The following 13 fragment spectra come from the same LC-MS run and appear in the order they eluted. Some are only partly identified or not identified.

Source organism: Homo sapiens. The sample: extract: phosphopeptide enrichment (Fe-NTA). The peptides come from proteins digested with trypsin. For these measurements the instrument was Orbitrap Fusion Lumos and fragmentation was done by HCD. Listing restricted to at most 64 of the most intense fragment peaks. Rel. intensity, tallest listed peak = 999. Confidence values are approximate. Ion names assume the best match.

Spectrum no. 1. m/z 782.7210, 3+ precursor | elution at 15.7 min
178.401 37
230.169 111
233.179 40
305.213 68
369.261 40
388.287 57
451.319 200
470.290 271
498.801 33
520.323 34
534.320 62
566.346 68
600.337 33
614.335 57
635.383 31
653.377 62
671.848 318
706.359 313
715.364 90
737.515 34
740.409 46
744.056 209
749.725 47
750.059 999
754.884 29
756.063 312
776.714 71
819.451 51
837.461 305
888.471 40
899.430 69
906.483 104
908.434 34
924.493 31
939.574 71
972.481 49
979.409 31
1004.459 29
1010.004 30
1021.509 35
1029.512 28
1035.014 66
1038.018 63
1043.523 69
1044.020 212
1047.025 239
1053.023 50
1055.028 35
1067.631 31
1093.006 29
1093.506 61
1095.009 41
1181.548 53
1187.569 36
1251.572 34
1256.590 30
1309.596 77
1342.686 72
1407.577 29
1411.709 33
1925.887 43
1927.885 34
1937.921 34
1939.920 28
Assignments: y1 +K(tmtpro) (451.32), y2 +D (566.35), y3 +S (653.38), y4 +S (740.41), y5 +P (837.46), y6 +S(ph) (1004.46), y10 (1407.58), b1 +(tmtpro)-K(tmtpro) (737.52), b1 2+ (369.26), b3 +SD (939.57), b3 2+ (470.29), b4 2+ +G (498.80), b5 +A (1067.63), b5 2+ (534.32), b6 2+ +C(cam) (614.34), b7 +D (1342.69), b7 2+ (671.85), y5-H2O (819.45), y6-H3PO4 (906.48), y7-H3PO4 (1021.51), y8-H3PO4 (1181.55), y10-H3PO4 (1309.60), b8-H3PO4 (1411.71), b8-H3PO4 2+ (706.36), b9-H3PO4 2+ (754.88), b12-H3PO4 2+ (899.43), parent-H3PO4 3+ (750.06), parent-H2O 3+ (776.71), tag ion (305.21)
Top hit: (tmtpro)-K(tmtpro)SDGAC(cam)DS(ph)PSSDK(tmtpro)
Confidence: 99%
Matched intensity: 61% | Backbone bonds with an ion: 11 of 12

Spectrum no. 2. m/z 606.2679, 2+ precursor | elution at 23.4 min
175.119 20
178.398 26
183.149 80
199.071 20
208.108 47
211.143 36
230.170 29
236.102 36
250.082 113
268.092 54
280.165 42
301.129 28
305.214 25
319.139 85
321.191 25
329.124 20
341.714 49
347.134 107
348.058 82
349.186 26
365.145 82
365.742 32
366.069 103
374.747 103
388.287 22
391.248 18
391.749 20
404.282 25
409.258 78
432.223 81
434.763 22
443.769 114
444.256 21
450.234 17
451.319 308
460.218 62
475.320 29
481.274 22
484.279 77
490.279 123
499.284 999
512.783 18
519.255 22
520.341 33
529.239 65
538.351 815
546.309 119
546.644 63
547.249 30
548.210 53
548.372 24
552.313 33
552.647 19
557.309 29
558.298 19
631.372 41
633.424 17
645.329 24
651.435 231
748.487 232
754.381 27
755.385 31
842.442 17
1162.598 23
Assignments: y1 +K(tmtpro) (451.32), y2 +S (538.35), y3 +L (651.44), y4 +P (748.49), y4 2+ (374.75), y2-H2O (520.34), y3-H2O (633.42), y4-H2O 2+ (365.74), y5-H3PO4 2+ (409.26), b2-H3PO4 (199.07), b3-H3PO4 (366.07), tag ion (305.21)
Top hit: (ac)-SS(ph)S(ph)PLSK(tmtpro)
Confidence: 60%
Alternatives: (ac)-S(ph)SS(ph)PLSK(tmtpro) (confidence 40%)
These differ only in where the modification sits.

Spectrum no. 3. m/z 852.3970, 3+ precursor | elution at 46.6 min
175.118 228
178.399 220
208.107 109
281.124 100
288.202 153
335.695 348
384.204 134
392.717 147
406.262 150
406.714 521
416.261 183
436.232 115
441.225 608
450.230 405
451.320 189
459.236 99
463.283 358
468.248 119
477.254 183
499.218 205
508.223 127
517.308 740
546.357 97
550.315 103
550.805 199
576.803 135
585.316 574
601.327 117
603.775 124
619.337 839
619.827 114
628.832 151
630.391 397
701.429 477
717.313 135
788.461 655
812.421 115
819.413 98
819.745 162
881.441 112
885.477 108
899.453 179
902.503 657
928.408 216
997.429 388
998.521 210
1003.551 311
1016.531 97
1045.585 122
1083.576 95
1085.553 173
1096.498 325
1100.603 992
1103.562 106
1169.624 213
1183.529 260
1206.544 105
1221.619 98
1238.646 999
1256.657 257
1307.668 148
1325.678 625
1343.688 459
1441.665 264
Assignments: y1 +R (175.12), y2 +L (288.20), y3 +Q (416.26), y4 +T (517.31), y5 +I (630.39), y6 +A (701.43), y7 +S (788.46), y8 +N (902.50), y9 +T (1003.55), y10 +P (1100.60), y10 2+ (550.81), y13 +SSS(ph) (1441.67), b1 +(tmtpro)-T (406.26), b2 +G (463.28), b3 +S (550.32), b4 +S(ph) (717.31), b6 +PN (928.41), y8-NH3 (885.48), y10-NH3 (1083.58), y11-H3PO4 (1169.62), y11-H3PO4 2+ (585.32), y12-H3PO4 (1256.66), y12-H3PO4 2+ (628.83), y13-H3PO4 (1343.69), b4-H3PO4 (619.34), b7-H2O (997.43), b8-H3PO4 (1016.53), b8-H2O (1096.50), b9-H3PO4 (1103.56), b9-H2O (1183.53)
Top hit: (tmtpro)-TGSS(ph)PNSVSSS(ph)PTNSAITQLR
Confidence: 98%
Matched intensity: 58% | Backbone bonds with an ion: 16 of 20

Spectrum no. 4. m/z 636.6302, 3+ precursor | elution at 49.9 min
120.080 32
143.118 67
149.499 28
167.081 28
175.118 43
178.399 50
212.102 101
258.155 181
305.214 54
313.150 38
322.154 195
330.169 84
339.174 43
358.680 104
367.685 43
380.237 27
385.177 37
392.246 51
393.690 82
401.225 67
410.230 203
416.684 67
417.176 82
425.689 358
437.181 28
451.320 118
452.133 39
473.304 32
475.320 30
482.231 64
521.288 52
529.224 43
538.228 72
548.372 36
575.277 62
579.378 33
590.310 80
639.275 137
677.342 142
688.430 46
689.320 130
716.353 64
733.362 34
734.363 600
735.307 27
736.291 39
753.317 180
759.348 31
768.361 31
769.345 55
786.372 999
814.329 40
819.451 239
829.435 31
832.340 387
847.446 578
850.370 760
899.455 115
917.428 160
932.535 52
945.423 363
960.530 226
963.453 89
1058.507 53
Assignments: y1 +R (175.12), y2 +M(ox) (322.15), y3 +D (437.18), y4 +T (538.23), y5 +T (639.28), y6 +N (753.32), y7 +P (850.37), y7 2+ (425.69), y8 +L (963.45), y8 2+ (482.23), b1 +(tmtpro)-S (392.25), b2 +E (521.29), b5 +S(ph)SG (832.34), b6 +I (945.42), b7 +L (1058.51), y2-CH4SO (258.16), y5-CH4SO (575.28), y6-CH4SO (689.32), y6-H2O (735.31), y6-NH3 (736.29), y7-CH4SO (786.37), y7-CH4SO 2+ (393.69), y7-H2O 2+ (416.68), y7-NH3 2+ (417.18), y8-CH4SO (899.46), b3-H3PO4 (590.31), b4-H3PO4 (677.34), b5-H3PO4 (734.36), b5-H2O (814.33), b6-H3PO4 (847.45), b7-H3PO4 (960.53), a6 (917.43), internal-PN (212.10), internal-PNT (313.15), internal-PNTTD (529.22), tag ion (305.21)
Top hit: (tmtpro)-SES(ph)SGILPNTTDM(ox)R
Confidence: 95%
Matched intensity: 80% | Backbone bonds with an ion: 11 of 13 | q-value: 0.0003

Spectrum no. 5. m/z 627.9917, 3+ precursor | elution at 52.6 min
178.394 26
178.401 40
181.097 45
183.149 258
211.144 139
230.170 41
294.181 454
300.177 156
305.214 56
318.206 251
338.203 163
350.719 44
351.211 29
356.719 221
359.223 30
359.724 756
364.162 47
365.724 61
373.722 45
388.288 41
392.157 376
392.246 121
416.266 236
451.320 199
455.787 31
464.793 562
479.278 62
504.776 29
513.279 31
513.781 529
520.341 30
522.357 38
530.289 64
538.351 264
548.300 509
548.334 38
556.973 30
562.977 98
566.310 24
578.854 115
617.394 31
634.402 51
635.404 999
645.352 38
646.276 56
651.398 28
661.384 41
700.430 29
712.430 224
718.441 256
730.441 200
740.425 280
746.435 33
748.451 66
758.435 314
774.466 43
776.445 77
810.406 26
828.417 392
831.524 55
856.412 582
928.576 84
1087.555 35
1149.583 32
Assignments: y1 +K(tmtpro) (451.32), y2 +S (538.35), y3 +P (635.40), y3 2+ (318.21), y6 2+ +PLT(ph) (513.78), b1 +(tmtpro)-S (392.25), b2 +S (479.28), b3 +S(ph) (646.28), b5 +PI (856.41), y2-H2O (520.34), y3-H2O (617.39), y4-H3PO4 (718.44), y4-H3PO4 2+ (359.72), y5-H3PO4 (831.52), y5-H3PO4 2+ (416.27), y6-H3PO4 (928.58), y6-H3PO4 2+ (464.79), y6-H2O 2+ (504.78), b3-H3PO4 (548.30), b4-H3PO4 (645.35), b5-H3PO4 (758.44), b8-H3PO4 (1149.58), a5 (828.42), internal-PI-CO (183.15), internal-PI (211.14), internal-PLT(ph) (392.16), tag ion (305.21)
Top hit: (tmtpro)-SSS(ph)PIPLT(ph)PSK(tmtpro)
Confidence: 98%
Matched intensity: 70% | Backbone bonds with an ion: 7 of 10 | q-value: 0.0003

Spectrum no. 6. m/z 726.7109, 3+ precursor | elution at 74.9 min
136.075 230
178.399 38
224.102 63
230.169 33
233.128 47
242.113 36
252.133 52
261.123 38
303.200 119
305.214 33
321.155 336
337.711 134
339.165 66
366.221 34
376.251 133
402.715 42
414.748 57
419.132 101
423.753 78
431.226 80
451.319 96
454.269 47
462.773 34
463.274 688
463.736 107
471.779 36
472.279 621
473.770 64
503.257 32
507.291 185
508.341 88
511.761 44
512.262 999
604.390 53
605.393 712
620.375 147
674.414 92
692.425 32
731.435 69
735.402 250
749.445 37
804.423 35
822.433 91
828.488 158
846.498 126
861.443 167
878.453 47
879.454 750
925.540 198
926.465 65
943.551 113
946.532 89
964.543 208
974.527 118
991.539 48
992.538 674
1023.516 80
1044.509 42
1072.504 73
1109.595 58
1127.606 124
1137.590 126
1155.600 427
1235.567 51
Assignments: y1 +K(tmtpro) (451.32), y2 +G (508.34), y3 +P (605.39), y3 2+ (303.20), y6 +PGS(ph) (926.47), y6 2+ (463.74), y7 +P (1023.52), y7 2+ (512.26), b1 +(tmtpro)-A (376.25), b2 +M (507.29), b3 +L (620.38), b4 +D (735.40), b5 +S (822.43), b6 +G (879.45), b7 +I (992.54), b8 +Y (1155.60), y4-H3PO4 (674.41), y4-H3PO4 2+ (337.71), y5-H3PO4 (731.44), y5-H3PO4 2+ (366.22), y6-H3PO4 (828.49), y6-H3PO4 2+ (414.75), y7-H3PO4 (925.54), y7-H3PO4 2+ (463.27), y7-H2O 2+ (503.26), b5-H2O (804.42), b6-H2O (861.44), b7-H2O (974.53), b8-H2O (1137.59), a7 (964.54), a8 (1127.61), internal-YP-CO (233.13), internal-PPG (252.13), internal-YP (261.12), internal-PPGS(ph) (419.13), internal-GIYP (431.23), imm. Y (136.08), tag ion (305.21)
Top hit: (tmtpro)-AMLDSGIYPPGS(ph)PGK(tmtpro)
Confidence: 99%
Matched intensity: 77% | Backbone bonds with an ion: 12 of 14

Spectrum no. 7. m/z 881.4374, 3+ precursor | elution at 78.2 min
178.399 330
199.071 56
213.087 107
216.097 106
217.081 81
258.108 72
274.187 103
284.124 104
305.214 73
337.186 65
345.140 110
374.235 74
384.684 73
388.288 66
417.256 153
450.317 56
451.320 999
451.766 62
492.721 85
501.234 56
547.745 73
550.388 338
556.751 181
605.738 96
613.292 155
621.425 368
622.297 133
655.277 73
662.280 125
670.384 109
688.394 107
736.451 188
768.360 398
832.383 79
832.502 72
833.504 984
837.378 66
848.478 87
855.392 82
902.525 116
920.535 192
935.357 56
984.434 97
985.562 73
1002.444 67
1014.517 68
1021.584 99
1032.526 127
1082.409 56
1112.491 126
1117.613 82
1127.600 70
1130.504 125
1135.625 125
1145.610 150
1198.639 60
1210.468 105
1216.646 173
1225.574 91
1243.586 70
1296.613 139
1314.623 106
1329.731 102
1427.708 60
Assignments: y1 +K(tmtpro) (451.32), y2 +V (550.39), y3 +A (621.43), y4 +D (736.45), y5 +P (833.50), y5 2+ (417.26), y6 +S (920.54), y7 +T (1021.58), y8 +N (1135.63), b6 (1082.41), b7 +Q (1210.47), y6-H2O (902.53), y6-H2O 2+ (451.77), y8-H2O (1117.61), b3-H3PO4 (655.28), b4-H3PO4 (768.36), b5-H3PO4 (855.39), b5-H2O (935.36), b6-H3PO4 (984.43), b7-H3PO4 (1112.49), b8-H3PO4 (1225.57), b9-H3PO4 (1296.61), internal-SE-H2O (199.07), internal-PD (213.09), internal-NT (216.10), internal-SE (217.08), internal-EQ (258.11), internal-PDA (284.12), internal-SEQ (345.14), tag ion (305.21)
Top hit: (tmtpro)-S(ph)NS(ph)LSEQLAINTSPDAVK(tmtpro)
Confidence: 98%
Matched intensity: 62% | Backbone bonds with an ion: 10 of 17

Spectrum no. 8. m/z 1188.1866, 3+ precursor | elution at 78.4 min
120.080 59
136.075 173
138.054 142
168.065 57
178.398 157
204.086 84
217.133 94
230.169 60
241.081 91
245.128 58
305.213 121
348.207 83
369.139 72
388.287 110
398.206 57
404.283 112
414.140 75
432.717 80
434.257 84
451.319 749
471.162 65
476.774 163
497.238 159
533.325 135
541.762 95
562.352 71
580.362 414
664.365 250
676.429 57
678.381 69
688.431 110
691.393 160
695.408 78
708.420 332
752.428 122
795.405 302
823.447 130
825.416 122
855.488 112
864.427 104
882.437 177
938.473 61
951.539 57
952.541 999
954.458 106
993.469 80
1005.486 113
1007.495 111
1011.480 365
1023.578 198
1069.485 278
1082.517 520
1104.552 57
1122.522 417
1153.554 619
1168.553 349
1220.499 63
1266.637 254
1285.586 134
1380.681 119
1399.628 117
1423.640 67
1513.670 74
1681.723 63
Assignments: y1 +K(tmtpro) (451.32), y2 +E (580.36), y3 +Q (708.42), y4 +D (823.45), y5 +D (938.47), y7 +DS(ph) (1220.50), b1 +(tmtpro)-V (404.28), b2 +E (533.33), b3 +M (664.37), b4 +M (795.41), b5 +S (882.44), b6 +E (1011.48), b7 +A (1082.52), b8 +A (1153.55), b9 +L (1266.64), b10 +N (1380.68), y2-H2O (562.35), y3-NH3 (691.39), y6-H3PO4 (1007.50), y7-H3PO4 (1122.52), y8-H3PO4 (1285.59), y9-H3PO4 (1399.63), y10-H3PO4 (1513.67), b5-H2O (864.43), b6-H2O (993.47), imm. Y (136.08), tag ion (305.21)
Top hit: (tmtpro)-VEMMSEAALNGNGDDLNNYDS(ph)DDQEK(tmtpro)
Confidence: 99%
Matched intensity: 56% | Backbone bonds with an ion: 16 of 25 | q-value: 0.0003

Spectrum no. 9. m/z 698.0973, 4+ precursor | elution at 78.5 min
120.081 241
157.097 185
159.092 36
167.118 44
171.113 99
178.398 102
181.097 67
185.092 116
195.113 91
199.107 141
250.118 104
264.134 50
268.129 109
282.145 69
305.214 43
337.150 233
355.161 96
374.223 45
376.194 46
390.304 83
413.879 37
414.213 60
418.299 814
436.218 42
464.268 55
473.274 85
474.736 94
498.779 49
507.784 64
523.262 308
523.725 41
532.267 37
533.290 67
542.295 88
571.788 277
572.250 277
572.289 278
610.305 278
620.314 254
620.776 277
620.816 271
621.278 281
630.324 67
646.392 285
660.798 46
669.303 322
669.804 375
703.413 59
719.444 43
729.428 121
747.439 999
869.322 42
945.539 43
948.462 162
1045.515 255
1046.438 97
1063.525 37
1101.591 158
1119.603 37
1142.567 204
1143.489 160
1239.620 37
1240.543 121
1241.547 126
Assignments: y3 +SNR (376.19), y5 +PH (610.31), y9 (1046.44), y9 2+ (523.73), y10 +P (1143.49), y10 2+ (572.25), y11 +P (1240.54), y11 2+ (620.78), y12 2+ +P (669.30), b1 +(tmtpro)-I (418.30), b3 +PM (646.39), b4 +T (747.44), b6 +PT (945.54), b8 +SS (1119.60), y9-H3PO4 (948.46), y9-H3PO4 2+ (474.74), y10-H3PO4 (1045.52), y10-H3PO4 2+ (523.26), y11-H3PO4 (1142.57), y11-H3PO4 2+ (571.79), y12-H3PO4 (1239.62), y12-H3PO4 2+ (620.31), b4-H2O (729.43), b8-H2O (1101.59), a1 (390.30), a4 (719.44), internal-SP-CO (157.10), internal-PP-CO (167.12), internal-TP-CO (171.11), internal-TP-H2O (181.10), internal-SP (185.09), internal-PP (195.11), internal-TP (199.11), internal-SPP-H2O (264.13), internal-SPP (282.15), imm. F (120.08), tag ion (305.21), y11-H3PO4 2+ isotope (572.29), y12-H3PO4 2+ isotope (620.82), y11 2+ isotope (621.28), y12 2+ isotope (669.80), y11 isotope (1241.55)
Top hit: (tmtpro)-IPMTPTSSFVSPPPPTAS(ph)PHSNR
Confidence: 90%
Alternatives: (tmtpro)-IPMTPTSSFVSPPPPT(ph)ASPHSNR (confidence 5%)
These differ only in where the modification sits.
Matched intensity: 84% | Backbone bonds with an ion: 11 of 22

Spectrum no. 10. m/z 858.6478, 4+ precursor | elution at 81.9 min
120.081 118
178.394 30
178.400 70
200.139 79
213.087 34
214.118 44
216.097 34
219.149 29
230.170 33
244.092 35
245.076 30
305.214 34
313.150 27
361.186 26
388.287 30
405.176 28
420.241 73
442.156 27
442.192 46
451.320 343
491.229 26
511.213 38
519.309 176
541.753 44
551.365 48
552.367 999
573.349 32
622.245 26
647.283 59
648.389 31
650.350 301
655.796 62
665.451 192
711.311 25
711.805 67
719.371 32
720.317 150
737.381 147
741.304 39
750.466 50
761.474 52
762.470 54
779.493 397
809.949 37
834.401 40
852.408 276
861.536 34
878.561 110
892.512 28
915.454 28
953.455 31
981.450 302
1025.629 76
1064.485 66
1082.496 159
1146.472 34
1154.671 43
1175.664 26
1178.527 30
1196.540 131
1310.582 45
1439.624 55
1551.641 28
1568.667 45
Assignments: y1 +K(tmtpro) (451.32), y2 +T (552.37), y3 +I (665.45), y4 +N (779.49), y5 +V (878.56), y6 +F (1025.63), y7 +E (1154.67), b1 +(tmtpro)-D (420.24), b2 +V (519.31), b3 +M (650.35), b4 +S (737.38), b5 +D (852.41), b6 +E (981.45), b7 +T (1082.50), b8 +N (1196.54), b9 +N (1310.58), b10 +E (1439.62), b11 +E (1568.67), y4-NH3 (762.47), y5-NH3 (861.54), b4-H2O (719.37), b5-H2O (834.40), b7-H2O (1064.49), b8-H2O (1178.53), b11-NH3 (1551.64), a6 (953.46), internal-VN (214.12), internal-TN (216.10), internal-NE (244.09), internal-DE (245.08), internal-PSQ (313.15), internal-FVN (361.19), internal-QEF (405.18), internal-PSQE (442.19), imm. F (120.08), tag ion (305.21)
Top hit: (tmtpro)-DVMSDETNNEETES(ph)PSQEFVNITK(tmtpro)
Confidence: 80%
Alternatives: (tmtpro)-DVMSDETNNEETESPS(ph)QEFVNITK(tmtpro) (confidence 10%); (tmtpro)-DVMSDETNNEET(ph)ESPSQEFVNITK(tmtpro) (confidence 5%)
These differ only in where the modification sits.

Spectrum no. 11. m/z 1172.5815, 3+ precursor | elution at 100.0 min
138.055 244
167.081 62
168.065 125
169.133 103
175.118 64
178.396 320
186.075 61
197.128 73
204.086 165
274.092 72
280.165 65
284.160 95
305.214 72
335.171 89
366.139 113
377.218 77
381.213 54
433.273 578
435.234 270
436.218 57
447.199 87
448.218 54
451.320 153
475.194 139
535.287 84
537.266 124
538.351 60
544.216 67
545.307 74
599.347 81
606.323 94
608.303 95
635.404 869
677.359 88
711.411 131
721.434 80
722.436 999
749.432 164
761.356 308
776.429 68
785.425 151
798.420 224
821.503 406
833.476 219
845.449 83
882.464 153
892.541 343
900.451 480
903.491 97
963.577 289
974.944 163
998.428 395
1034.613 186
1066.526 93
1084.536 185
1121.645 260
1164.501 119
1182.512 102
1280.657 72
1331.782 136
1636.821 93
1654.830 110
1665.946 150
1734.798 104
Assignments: y1 +K(tmtpro) (451.32), y2 +S (538.35), y3 +P (635.40), y4 +S (722.44), y5 +V (821.50), y6 +A (892.54), y7 +A (963.58), y8 +A (1034.61), y9 +S (1121.65), y11 +PL (1331.78), y13 2+ +PS(ph) (798.42), y15 2+ +PA (882.46), b1 +(tmtpro)-Q (433.27), b5 (998.43), b7 +PS (1182.51), y13-H3PO4 2+ (749.43), y15-H3PO4 (1665.95), y15-H3PO4 2+ (833.48), b3-H3PO4 (599.35), b4-H3PO4 (785.43), b5-H3PO4 (900.45), b7-H3PO4 (1084.54), b7-H2O (1164.50), b9-H3PO4 (1280.66), b13-H3PO4 (1654.83), b13-H2O (1734.80), internal-PV-CO (169.13), internal-PV (197.13), internal-SPV (284.16), internal-PSPV (381.21), internal-PS(ph)PL (475.19), tag ion (305.21)
Top hit: (tmtpro)-QPS(ph)WDPSPVSSTVPAPS(ph)PLSAAAVSPSK(tmtpro)
Confidence: 99%
Matched intensity: 67% | Backbone bonds with an ion: 15 of 27 | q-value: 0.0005

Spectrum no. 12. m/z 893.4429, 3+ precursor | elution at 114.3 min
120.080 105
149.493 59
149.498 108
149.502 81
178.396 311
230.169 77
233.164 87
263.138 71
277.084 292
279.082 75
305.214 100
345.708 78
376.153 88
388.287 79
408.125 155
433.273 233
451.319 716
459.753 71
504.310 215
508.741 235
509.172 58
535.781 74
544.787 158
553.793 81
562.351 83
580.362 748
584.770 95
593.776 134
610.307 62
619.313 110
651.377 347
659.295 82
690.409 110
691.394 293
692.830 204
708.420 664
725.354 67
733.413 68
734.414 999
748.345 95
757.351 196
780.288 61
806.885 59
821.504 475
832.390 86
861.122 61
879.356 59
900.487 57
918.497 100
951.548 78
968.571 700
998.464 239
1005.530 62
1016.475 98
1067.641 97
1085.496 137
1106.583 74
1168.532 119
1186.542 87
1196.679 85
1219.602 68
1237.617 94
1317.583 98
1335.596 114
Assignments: y1 +K(tmtpro) (451.32), y2 +E (580.36), y3 +Q (708.42), y4 +L (821.50), y5 +F (968.57), y6 +V (1067.64), y7 +E (1196.68), b1 +(tmtpro)-Q (433.27), b2 +A (504.31), b3 +F (651.38), b4 +T(ph) (832.39), b6 +PS (1016.48), b9 +STM (1335.60), y2-H2O (562.35), y3-H2O (690.41), y3-NH3 (691.39), y3-H2O 2+ (345.71), y5-NH3 (951.55), b4-H3PO4 (734.41), b6-H3PO4 (918.50), b6-H2O (998.46), b7-H3PO4 (1005.53), b7-H2O (1085.50), b8-H3PO4 (1106.58), b8-H2O (1186.54), b9-H3PO4 (1237.62), b9-H2O (1317.58), internal-M(ox)E (277.08), internal-MM(ox) (279.08), internal-M(ox)EV (376.15), internal-MM(ox)E (408.13), internal-TMM(ox)E (509.17), imm. F (120.08), tag ion (305.21)
Top hit: (tmtpro)-QAFT(ph)PSSTMM(ox)EVFLQEK(tmtpro)
Confidence: 99%
Matched intensity: 72% | Backbone bonds with an ion: 13 of 16 | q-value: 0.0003

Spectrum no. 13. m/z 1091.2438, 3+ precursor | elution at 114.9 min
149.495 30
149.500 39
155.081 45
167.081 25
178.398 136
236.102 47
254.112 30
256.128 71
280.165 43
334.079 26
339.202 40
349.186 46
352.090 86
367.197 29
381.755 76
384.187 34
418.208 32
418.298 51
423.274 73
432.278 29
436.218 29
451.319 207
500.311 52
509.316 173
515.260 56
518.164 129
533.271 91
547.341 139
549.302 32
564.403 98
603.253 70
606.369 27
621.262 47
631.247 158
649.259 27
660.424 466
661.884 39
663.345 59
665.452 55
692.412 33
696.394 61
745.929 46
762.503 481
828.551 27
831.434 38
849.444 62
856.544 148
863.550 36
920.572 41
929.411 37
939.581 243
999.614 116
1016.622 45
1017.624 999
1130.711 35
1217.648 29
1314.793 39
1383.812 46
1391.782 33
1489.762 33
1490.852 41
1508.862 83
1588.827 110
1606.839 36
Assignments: y1 +K(tmtpro) (451.32), y2 +L (564.40), y3 +T (665.45), y4 +P (762.50), y4 2+ (381.76), y5 +T (863.55), y5 2+ (432.28), y6 +G (920.57), y7 +P (1017.62), y7 2+ (509.32), y8 +I (1130.71), y10 +PS (1314.79), b1 +(tmtpro)-I (418.30), b2 +E (547.34), b3 +I (660.42), b5 +PV (856.54), b12 (1606.84), y5-H2O 2+ (423.27), y7-H2O (999.61), y7-H2O 2+ (500.31), y11-H3PO4 (1383.81), y11-H3PO4 2+ (692.41), b6-H3PO4 (939.58), b8-H2O (1217.65), b11-H2O (1489.76), b12-H3PO4 (1508.86), b12-H2O (1588.83), a5 (828.55), internal-PG (155.08), internal-PTG (256.13), internal-PSS(ph)-H2O (334.08), internal-PSS(ph) (352.09), internal-PTGQ (384.19), internal-PSS(ph)PSI (649.26)
Top hit: (tmtpro)-IEIPVT(ph)PTGQSVPSS(ph)PSIPGTPTLK(tmtpro)
Confidence: 95%
Matched intensity: 73% | Backbone bonds with an ion: 14 of 24